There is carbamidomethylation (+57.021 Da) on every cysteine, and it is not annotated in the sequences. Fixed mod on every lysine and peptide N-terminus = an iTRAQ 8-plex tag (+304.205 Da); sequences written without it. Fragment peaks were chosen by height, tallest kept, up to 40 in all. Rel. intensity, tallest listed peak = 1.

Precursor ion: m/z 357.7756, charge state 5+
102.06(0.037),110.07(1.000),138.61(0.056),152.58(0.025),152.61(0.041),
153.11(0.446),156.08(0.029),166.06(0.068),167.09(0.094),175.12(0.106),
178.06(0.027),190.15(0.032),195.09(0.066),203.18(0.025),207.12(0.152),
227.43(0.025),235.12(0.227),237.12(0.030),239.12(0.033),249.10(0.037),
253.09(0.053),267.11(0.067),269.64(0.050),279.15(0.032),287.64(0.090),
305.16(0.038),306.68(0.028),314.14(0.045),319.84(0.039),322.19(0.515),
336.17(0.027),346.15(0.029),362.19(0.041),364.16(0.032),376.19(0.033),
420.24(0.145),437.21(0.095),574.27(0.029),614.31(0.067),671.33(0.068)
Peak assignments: 175.12: y_1 +R; 322.19: y_2 +F; 437.21: y_3 +N[Deamidated]; 574.27: y_4 +H; 287.64: y_4++; 671.33: y_5 +P; 336.17: y_5++; 420.24: b_1 +D; 279.15: b_2++ +H; 614.31: b_3 +G; 376.19: b_4++ +H; 305.16: y_2-NH3; 167.09: internal HG-CO; 195.09: internal HG; 207.12: internal HP-CO; 235.12: internal HP; 239.12: internal HE-CO; 249.10: internal HE-H2O; 253.09: internal HN[Deamidated]; 267.11: internal HE; 346.15: internal PHE-H2O; 364.16: internal PHE; 102.06: imm. E; 110.07: imm. H
Best hit: DHGHPHEPHN[Deamidated]FR (confidence 0.99)
Formula: C71[13C]7H109N26[15N]O22 | Matched intensity: 75% | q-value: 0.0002 | Neutral mass: 1783.842 Da | Residues the ladder does not order: P5-E7

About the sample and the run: The origin of the sample is Capra hircus. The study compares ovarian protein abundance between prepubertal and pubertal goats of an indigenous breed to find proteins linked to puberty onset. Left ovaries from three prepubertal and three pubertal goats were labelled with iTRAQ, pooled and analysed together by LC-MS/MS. Conditions of this sample: strain: Anhui white goat; material: ovary; itraq mix: prepubertal and pubertal ovaries. Proteins were digested with trypsin. Run on Q Exactive HF.